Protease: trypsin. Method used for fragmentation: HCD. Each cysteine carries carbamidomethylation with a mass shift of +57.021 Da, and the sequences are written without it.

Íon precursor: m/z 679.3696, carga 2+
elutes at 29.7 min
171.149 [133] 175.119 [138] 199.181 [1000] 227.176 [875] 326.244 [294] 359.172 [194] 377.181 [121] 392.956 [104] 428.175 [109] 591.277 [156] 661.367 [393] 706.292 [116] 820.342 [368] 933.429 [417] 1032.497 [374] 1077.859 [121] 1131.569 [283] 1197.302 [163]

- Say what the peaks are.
  591.277 y5, 820.342 y7 +ND, 933.429 y8 +L, 1032.497 y9 +V, 1131.569 y10 +V, 227.176 b2 +LI, 326.244 b3 +V, 199.181 a2

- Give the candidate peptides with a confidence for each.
  * LIVVLNDENNSK (near certain, 99%)

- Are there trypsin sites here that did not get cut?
  No, none.

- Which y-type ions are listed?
  y5, y7, y8, y9 and y10.